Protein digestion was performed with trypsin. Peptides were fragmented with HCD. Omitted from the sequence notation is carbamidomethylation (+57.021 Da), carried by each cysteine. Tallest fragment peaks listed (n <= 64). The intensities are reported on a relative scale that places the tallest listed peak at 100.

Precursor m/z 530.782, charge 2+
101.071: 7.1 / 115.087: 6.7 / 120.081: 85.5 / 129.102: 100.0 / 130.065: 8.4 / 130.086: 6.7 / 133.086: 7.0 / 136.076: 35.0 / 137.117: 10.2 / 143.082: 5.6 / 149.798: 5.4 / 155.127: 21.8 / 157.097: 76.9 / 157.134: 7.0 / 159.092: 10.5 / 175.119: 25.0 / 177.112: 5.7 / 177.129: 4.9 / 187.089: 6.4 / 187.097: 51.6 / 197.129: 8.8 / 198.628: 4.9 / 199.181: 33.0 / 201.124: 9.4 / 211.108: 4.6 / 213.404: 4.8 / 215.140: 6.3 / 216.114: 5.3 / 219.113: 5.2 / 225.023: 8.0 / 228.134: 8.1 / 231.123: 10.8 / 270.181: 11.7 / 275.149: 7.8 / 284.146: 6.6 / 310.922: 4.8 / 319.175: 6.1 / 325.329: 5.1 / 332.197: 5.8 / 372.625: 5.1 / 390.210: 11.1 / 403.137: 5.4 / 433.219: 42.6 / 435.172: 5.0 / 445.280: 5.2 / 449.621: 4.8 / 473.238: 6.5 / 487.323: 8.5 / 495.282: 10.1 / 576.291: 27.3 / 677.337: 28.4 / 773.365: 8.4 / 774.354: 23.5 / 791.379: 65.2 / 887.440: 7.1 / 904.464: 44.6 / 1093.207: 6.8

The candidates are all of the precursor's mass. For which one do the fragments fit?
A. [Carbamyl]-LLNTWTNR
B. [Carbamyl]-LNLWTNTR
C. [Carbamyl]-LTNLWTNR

The answer is A.

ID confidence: 0.99
Fragment annotation: a1 at 129.102, b1 at 157.097, y6 at 791.379, y7 at 904.464, y5 at 677.337, y4 at 576.291, y1 at 175.119, y6-NH3 at 774.354, b2 at 270.181, y3 at 390.210, immonium W at 159.092, y6-H2O at 773.365, int(LN) at 228.134, y7-NH3 at 887.440